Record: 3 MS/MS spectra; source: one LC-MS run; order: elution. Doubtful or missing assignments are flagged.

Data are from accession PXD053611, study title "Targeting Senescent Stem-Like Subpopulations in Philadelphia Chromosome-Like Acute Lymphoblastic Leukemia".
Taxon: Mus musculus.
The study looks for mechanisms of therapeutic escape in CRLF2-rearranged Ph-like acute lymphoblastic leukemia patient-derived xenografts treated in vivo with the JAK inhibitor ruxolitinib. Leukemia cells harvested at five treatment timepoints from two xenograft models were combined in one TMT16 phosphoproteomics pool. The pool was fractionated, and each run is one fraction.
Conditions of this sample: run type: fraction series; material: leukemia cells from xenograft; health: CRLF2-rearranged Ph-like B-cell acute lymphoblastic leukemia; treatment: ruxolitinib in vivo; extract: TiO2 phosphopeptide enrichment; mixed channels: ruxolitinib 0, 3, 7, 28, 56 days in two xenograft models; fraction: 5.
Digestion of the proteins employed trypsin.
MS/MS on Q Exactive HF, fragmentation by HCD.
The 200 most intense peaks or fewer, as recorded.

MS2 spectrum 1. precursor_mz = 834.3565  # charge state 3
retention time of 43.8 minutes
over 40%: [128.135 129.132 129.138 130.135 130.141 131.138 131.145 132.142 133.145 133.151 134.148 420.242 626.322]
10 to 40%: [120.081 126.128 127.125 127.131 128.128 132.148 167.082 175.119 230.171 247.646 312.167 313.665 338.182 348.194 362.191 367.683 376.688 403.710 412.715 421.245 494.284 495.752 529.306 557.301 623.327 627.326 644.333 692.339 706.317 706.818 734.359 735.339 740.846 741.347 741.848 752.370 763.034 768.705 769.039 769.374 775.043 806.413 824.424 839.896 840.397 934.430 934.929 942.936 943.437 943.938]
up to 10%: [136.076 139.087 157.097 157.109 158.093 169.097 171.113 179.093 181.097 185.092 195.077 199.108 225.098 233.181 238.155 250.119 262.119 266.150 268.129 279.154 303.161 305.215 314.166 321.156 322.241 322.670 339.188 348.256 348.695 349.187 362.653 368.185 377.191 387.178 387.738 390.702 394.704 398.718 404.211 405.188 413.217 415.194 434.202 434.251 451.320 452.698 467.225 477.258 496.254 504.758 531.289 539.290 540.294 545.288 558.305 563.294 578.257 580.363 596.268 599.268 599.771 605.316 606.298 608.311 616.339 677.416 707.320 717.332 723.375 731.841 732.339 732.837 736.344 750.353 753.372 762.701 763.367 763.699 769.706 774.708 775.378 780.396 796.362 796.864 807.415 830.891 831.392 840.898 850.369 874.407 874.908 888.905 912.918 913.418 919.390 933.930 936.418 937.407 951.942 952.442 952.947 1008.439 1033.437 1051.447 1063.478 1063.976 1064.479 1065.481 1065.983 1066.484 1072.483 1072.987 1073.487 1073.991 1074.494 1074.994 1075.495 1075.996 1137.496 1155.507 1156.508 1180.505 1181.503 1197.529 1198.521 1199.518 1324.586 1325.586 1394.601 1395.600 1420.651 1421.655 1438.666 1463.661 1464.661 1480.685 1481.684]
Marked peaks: 175.119 y1 | 338.182 y2 | 494.284 y3 | 247.646 y3++ | 623.327 y4 | 312.167 y4++ | 752.370 y5 | 376.688 y5++ | 434.202 y6++ | 420.242 b1 | 557.301 b2 | 279.154 b2++ | 362.653 b3++ | 157.109 y1-H2O | 158.093 y1-NH3 | 321.156 y2-NH3 | 477.258 y3-NH3 | 605.316 y4-H2O | 606.298 y4-NH3 | 303.161 y4-H2O++ | 734.359 y5-H2O | 735.339 y5-NH3 | 367.683 y5-H2O++ | 850.369 y6-NH3 | 936.418 y7-H2O | 937.407 y7-NH3 | 1051.447 y8-NH3 | 1197.529 y9-H2O | 1198.521 y9-NH3 | 599.268 y9-H2O++ | 1480.685 y12-H3PO4 | 740.846 y12-H3PO4++ | 839.896 y14-H3PO4++ | 539.290 b2-H2O | 626.322 b3-H3PO4 | 313.665 b3-H3PO4++ | 723.375 b4-H3PO4 | 362.191 b4-H3PO4++ | 824.424 b5-H3PO4 | 412.715 b5-H3PO4++ | 452.698 b5-H2O++ | 529.306 a2 | 171.113 int PT-CO | 181.097 int PT-H2O | 199.108 int PT | 262.119 int FN | 415.194 int EER | 578.257 int EERY | 120.081 immonium F | 136.076 immonium Y | 305.215 whole tag | 126.128 reporter | 127.125 reporter | 127.131 reporter | 128.128 reporter | 128.135 reporter | 129.132 reporter | 129.138 reporter | 130.135 reporter | 130.141 reporter | 131.138 reporter | 131.145 reporter | 132.142 reporter | 132.148 reporter | 133.145 reporter | 133.151 reporter | 134.148 reporter | 314.166 b3-H3PO4++ M+1 | 339.188 y2 M+1 | 368.185 y5-H2O++ M+1 | 377.191 y5++ M+1 | 413.217 b5-H3PO4++ M+1 | 421.245 b1 M+1 | 540.294 b2-H2O M+1 | 558.305 b2 M+1 | 599.771 y9-H2O++ M+1 | 627.326 b3-H3PO4 M+1 | 736.344 y5-NH3 M+1 | 741.347 y12-H3PO4++ M+1 | 741.848 y12-H3PO4++ M+2 | 753.372 y5 M+1 | 840.397 y14-H3PO4++ M+1 | 840.898 y14-H3PO4++ M+2 | 1199.518 y9-NH3 M+1 | 1481.684 y12-H3PO4 M+1
Possible sequences:
  (+304.21)-DHS(+79.97)PTPS(+79.97)VFNSDEERYR picked at isotope +1 (confidence 45%)
  (+304.21)-DHSPT(+79.97)PS(+79.97)VFNSDEERYR picked at isotope +1 (confidence 35%)
  (+304.21)-DHS(+79.97)PTPSVFNS(+79.97)DEERYR picked at isotope +1 (confidence 10%)
  (+304.21)-DHSPT(+79.97)PSVFNS(+79.97)DEERYR picked at isotope +1 (confidence 5%)
The site of the modification is ambiguous.
Protein's organism: Mus musculus
Neutral mass: 2500.048 Da (M+1 peak)

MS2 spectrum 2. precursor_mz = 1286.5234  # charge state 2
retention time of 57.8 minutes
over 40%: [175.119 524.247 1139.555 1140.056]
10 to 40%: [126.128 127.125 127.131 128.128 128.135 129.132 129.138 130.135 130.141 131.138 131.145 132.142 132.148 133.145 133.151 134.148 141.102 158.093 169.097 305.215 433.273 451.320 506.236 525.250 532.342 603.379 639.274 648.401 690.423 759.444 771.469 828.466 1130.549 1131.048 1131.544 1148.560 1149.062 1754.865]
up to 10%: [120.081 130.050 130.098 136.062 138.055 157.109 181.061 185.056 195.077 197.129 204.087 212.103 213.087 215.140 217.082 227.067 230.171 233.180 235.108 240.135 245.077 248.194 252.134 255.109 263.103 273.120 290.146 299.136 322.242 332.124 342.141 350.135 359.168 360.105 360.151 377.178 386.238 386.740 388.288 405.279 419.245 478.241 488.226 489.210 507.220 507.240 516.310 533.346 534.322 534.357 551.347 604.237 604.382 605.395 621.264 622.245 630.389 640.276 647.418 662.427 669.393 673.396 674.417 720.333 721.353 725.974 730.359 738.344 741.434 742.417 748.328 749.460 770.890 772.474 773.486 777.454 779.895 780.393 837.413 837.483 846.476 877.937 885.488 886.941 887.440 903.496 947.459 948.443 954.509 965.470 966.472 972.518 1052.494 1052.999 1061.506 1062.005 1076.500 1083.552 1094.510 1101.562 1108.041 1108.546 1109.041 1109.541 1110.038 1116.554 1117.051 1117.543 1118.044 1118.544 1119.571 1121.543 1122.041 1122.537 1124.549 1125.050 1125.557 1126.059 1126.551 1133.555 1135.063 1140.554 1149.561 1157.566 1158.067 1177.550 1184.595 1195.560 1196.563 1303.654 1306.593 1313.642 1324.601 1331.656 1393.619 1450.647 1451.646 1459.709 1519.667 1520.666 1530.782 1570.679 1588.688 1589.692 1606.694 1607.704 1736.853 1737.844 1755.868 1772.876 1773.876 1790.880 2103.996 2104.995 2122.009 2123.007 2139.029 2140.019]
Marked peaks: 175.119 y1 | 290.146 y2 | 377.178 y3 | 524.247 y4 | 639.274 y5 | 738.344 y6 | 837.413 y7 | 965.470 y8 | 1094.510 y9 | 1195.560 y10 | 1324.601 y11 | 433.273 b1 | 534.322 b2 | 690.423 b3 | 157.109 y1-H2O | 158.093 y1-NH3 | 273.120 y2-NH3 | 359.168 y3-H2O | 360.151 y3-NH3 | 506.236 y4-H2O | 507.220 y4-NH3 | 621.264 y5-H2O | 622.245 y5-NH3 | 720.333 y6-H2O | 947.459 y8-H2O | 948.443 y8-NH3 | 1076.500 y9-H2O | 1177.550 y10-H2O | 1306.593 y11-H2O | 1393.619 y12-H3PO4 | 1450.647 y13-H3PO4 | 516.310 b2-H2O | 673.396 b3-NH3 | 759.444 b4-H3PO4 | 405.279 a1 | 662.427 a3 | 235.108 int FS | 263.103 int DF | 332.124 int DFS-H2O | 350.135 int DFS | 120.081 immonium F | 305.215 whole tag | 126.128 reporter | 127.125 reporter | 127.131 reporter | 128.128 reporter | 128.135 reporter | 129.132 reporter | 129.138 reporter | 130.135 reporter | 130.141 reporter | 131.138 reporter | 131.145 reporter | 132.142 reporter | 132.148 reporter | 133.145 reporter | 133.151 reporter | 134.148 reporter | 507.240 y4-H2O M+1 | 525.250 y4 M+1 | 640.276 y5 M+1 | 966.472 y8 M+1 | 1196.563 y10 M+1 | 1451.646 y13-H3PO4 M+1
Possible sequences:
  (+304.21)-QTRS(+79.97)S(+79.97)GS(+79.97)ETEQVVDFSDR (confidence 40%)
  (+304.21)-QTRS(+79.97)SGS(+79.97)ET(+79.97)EQVVDFSDR (confidence 30%)
  (+304.21)-QTRS(+79.97)S(+79.97)GSET(+79.97)EQVVDFSDR (confidence 10%)
  (+304.21)-QTRSS(+79.97)GS(+79.97)ET(+79.97)EQVVDFSDR (confidence 10%)
The site of the modification is ambiguous.
Protein's organism: Mus musculus
Neutral mass: 2571.032 Da

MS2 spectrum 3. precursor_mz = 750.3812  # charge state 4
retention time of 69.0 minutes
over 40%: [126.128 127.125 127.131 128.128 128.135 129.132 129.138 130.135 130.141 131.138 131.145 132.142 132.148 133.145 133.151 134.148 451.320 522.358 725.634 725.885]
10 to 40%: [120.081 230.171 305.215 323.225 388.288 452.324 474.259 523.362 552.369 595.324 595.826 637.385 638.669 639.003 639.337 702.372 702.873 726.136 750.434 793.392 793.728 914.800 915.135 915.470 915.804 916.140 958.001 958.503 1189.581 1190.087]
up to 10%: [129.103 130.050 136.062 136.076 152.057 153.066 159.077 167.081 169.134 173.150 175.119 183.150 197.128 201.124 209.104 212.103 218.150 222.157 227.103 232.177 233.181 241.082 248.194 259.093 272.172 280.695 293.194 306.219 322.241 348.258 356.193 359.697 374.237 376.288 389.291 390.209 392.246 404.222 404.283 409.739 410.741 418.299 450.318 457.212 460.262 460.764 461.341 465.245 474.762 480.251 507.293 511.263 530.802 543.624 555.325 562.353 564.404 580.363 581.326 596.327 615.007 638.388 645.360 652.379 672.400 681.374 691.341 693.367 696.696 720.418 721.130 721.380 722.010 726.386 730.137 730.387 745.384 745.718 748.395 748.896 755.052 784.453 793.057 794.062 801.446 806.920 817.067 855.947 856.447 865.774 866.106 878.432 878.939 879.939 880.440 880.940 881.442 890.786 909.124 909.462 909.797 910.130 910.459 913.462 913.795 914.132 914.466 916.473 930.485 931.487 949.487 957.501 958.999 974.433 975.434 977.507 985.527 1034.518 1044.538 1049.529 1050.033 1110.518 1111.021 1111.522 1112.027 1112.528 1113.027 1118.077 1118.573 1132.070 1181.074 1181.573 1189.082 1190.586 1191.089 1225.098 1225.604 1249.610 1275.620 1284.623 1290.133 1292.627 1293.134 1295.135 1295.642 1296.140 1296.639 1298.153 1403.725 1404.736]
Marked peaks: 451.320 y1 | 522.358 y2 | 637.385 y3 | 784.453 y4 | 985.527 y6 | 404.283 b1 | 280.695 b2++ | 409.739 b4++ | 474.259 b5++ | 530.802 b6++ | 595.324 b7++ | 1403.725 b9 | 702.372 b9++ | 913.462 b12++ | 748.395 y11-H3PO4++ | 672.400 b3-NH3 | 801.446 b4-NH3 | 930.485 b5-NH3 | 693.367 b9-H2O++ | 957.501 b14-H3PO4++ | 1189.082 b18-H3PO4++ | 376.288 a1 | 120.081 immonium F | 305.215 whole tag | 126.128 reporter | 127.125 reporter | 127.131 reporter | 128.128 reporter | 128.135 reporter | 129.132 reporter | 129.138 reporter | 130.135 reporter | 130.141 reporter | 131.138 reporter | 131.145 reporter | 132.142 reporter | 132.148 reporter | 133.145 reporter | 133.151 reporter | 134.148 reporter | 306.219 whole tag M+1 | 452.324 y1 M+1 | 474.762 b5++ M+1 | 523.362 y2 M+1 | 595.826 b7++ M+1 | 596.327 b7++ M+2 | 638.388 y3 M+1 | 702.873 b9++ M+1 | 748.896 y11-H3PO4++ M+1 | 931.487 b5-NH3 M+1 | 958.001 b14-H3PO4++ M+1 | 958.503 b14-H3PO4++ M+2 | 958.999 b14-H3PO4++ M+3 | 1189.581 b18-H3PO4++ M+1 | 1190.087 b18-H3PO4++ M+2 | 1190.586 b18-H3PO4++ M+3 | 1404.736 b9 M+1
Possible sequences:
  (+304.21)-VREEEIEVDS(+79.97)RVADNSFDAK(+304.21) picked at isotope +2 (confidence 95%)
Intensity explained: 62%
Protein's organism: Mus musculus
Neutral mass: 2997.496 Da (M+2 peak)
Stretches of unproven order: V8-D9, S10-V12, A13-D14, N15-S16